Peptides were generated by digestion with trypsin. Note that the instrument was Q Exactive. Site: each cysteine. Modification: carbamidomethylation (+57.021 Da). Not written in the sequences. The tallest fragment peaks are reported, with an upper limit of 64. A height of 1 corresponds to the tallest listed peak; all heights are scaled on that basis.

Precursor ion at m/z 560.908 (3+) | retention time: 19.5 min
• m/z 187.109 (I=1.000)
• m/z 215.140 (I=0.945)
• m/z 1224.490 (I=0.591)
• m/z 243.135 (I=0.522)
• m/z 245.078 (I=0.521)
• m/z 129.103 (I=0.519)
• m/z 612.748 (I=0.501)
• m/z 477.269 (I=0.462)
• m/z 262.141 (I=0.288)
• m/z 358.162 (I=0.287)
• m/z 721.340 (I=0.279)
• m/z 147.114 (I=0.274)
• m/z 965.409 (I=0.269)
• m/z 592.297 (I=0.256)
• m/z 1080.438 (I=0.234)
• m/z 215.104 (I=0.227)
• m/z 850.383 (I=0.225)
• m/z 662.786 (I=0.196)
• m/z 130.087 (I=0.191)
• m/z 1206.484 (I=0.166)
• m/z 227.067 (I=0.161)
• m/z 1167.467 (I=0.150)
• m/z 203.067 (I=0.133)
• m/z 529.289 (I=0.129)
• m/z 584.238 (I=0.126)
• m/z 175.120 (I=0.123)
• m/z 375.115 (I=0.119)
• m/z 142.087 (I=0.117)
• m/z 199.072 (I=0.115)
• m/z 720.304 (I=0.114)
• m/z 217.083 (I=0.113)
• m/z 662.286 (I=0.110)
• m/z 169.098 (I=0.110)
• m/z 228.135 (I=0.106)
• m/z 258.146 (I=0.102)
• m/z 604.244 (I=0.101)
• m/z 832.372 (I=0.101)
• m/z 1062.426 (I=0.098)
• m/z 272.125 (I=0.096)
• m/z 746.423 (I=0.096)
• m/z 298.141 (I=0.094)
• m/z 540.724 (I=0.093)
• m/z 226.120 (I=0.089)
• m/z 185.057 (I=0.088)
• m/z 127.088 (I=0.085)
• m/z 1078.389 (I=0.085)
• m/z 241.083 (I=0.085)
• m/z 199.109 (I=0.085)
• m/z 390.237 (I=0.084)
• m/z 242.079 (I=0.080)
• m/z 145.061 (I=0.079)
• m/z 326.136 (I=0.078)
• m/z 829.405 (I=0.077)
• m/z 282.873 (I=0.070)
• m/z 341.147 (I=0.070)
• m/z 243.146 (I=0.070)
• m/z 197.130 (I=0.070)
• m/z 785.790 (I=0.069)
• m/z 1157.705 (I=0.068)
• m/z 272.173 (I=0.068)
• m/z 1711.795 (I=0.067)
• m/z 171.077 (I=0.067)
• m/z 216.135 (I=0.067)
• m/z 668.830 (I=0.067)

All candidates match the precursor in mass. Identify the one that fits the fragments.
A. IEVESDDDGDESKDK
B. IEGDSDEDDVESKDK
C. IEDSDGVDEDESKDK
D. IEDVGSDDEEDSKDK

IEDVGSDDEEDSKDK, candidate D. Matched ions (b and y): 6 for A, 5 for B, 10 for C and 17 for D.

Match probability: 0.99
Marked peaks:
129.103	y1-H2O
130.087	y1-NH3
145.061	int(GS)
147.114	y1
185.057	int(SD-H2O)
187.109	y3-NH3^2
203.067	int(SD)
215.104	int(DV)
215.140	a2
216.135	int(SK)
217.083	int(ED-CO)
227.067	int(ED-H2O)
243.135	b2
245.078	int(ED)
262.141	y2
272.125	int(DVG)
358.162	b3
375.115	int(GSDD)
390.237	y3
477.269	y4
540.724	y9^2
584.238	y10^2
592.297	y5
612.748	y11^2
662.286	y12^2
721.340	y6
832.372	y7-H2O
850.383	y7
965.409	y8
1062.426	y9-H2O
1080.438	y9
1167.467	y10
1206.484	y11-H2O
1224.490	y11